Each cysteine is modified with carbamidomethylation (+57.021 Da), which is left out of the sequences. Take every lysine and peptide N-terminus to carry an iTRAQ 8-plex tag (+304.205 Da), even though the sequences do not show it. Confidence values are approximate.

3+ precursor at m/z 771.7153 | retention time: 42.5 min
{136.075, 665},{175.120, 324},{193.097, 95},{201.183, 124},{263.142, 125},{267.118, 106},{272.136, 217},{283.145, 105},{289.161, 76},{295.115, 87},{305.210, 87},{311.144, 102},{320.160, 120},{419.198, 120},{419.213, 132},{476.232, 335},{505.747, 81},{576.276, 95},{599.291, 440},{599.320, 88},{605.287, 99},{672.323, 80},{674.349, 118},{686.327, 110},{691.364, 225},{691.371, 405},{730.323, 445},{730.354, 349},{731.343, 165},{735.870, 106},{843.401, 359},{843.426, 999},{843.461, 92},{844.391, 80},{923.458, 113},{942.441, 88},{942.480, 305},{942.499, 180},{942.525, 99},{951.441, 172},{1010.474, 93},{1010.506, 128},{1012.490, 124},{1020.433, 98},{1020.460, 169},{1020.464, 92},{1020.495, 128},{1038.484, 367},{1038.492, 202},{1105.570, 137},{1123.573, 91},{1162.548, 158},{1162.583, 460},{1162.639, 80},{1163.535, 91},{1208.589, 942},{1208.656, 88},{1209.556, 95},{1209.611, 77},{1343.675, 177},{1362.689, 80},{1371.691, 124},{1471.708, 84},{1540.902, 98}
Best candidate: RDDMESLGYVLMYFNR
Confidence in the match: 99%
Theoretical neutral mass: 2312.1236 Da; Mass error: +0.2 ppm; Explained intensity: 58%; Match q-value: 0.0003; Organism: Felis catus; Measured neutral mass: 2312.124 Da
Peaks accounted for: 175.12 y1, 289.16 y2, 599.29 y4, 730.32 y5, 843.43 y6, 942.48 y7, 1105.57 y8, 1162.58 y9, 1362.69 y11, 691.36 b3, 951.44 b5, 476.23 b5(2+), 1038.48 b6, 576.28 b7(2+), 1208.59 b8, 686.33 b9(2+), 735.87 b10(2+), 272.14 y2-NH3, 419.20 y3-NH3, 674.35 b3-NH3, 1020.46 b6-H2O, 923.46 a5, 320.16 int. GYV, 136.08 imm(Y), 305.21 whole tag

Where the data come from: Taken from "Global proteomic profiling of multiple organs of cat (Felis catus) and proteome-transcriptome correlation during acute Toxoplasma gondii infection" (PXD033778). organism=Felis catus. Recorded for this sample: time: 7 days post-infection. Cleaved with trypsin. Which instrument? TripleTOF 5600.